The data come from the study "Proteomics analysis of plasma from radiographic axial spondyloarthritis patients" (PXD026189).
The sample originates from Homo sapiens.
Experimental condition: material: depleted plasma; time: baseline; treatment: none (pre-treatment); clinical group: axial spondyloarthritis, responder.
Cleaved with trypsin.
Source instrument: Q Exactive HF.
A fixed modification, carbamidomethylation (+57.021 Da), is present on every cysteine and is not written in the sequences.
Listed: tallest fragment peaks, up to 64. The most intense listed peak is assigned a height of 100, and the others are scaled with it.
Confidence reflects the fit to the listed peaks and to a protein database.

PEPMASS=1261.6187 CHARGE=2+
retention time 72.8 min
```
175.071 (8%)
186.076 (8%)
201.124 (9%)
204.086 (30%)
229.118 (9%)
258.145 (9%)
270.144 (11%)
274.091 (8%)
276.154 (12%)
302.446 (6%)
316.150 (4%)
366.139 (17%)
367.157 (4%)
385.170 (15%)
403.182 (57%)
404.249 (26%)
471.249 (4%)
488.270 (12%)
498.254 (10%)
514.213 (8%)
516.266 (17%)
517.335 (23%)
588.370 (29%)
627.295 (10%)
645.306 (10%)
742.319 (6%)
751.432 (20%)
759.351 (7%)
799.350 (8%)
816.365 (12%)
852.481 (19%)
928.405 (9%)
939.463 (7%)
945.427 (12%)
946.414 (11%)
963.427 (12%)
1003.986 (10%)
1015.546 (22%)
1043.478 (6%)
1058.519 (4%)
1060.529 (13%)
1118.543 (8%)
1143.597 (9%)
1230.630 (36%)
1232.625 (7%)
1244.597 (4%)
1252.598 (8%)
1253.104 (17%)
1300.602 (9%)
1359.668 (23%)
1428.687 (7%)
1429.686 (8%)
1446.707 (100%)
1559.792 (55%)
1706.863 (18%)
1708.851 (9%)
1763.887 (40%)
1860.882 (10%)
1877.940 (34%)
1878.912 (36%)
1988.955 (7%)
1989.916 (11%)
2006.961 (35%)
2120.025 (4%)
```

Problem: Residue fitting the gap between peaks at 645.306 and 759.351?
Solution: gap=114.045; residue=asparagine (N); residue mass=114.043

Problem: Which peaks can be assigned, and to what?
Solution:
* 276.154 = y2
* 404.249 = y3
* 517.335 = y4
* 588.370 = y5
* 751.432 = y6
* 852.481 = y7
* 1015.546 = y8
* 1143.597 = y9
* 1230.630 = y10
* 1359.668 = y11
* 1446.707 = y12
* 1559.792 = y13
* 1706.863 = y14
* 1763.887 = y15
* 1877.940 = y16
* 939.463 = y16^2+
* 2006.961 = y17
* 1003.986 = y17^2+
* 2120.025 = y18
* 1060.529 = y18^2+
* 175.071 = b2
* 403.182 = b4
* 516.266 = b5
* 645.306 = b6
* 759.351 = b7
* 816.365 = b8
* 258.145 = y2-H2O
* 1428.687 = y12-H2O
* 1429.686 = y12-NH3
* 1860.882 = y16-NH3
* 1988.955 = y17-H2O
* 1989.916 = y17-NH3
* 270.144 = b3-H2O
* 385.170 = b4-H2O
* 498.254 = b5-H2O
* 627.295 = b6-H2O
* 742.319 = b7-NH3
* 799.350 = b8-NH3
* 945.427 = b9-H2O
* 946.414 = b9-NH3
* 1058.519 = b10-H2O
* 488.270 = a5
* 1252.598 = precursor-H2O^2+
* 1253.104 = precursor-NH3^2+
* 201.124 = int SI
* 229.118 = int ID
* 316.150 = int SID

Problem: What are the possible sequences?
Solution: SSIDIENGFISESQYTYALKEK
Estimated probability: 0.99

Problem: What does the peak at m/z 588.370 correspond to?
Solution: m/z: 588.370 | Ion: y5 | Description: the last 5 residues (ALKEK), charge 1+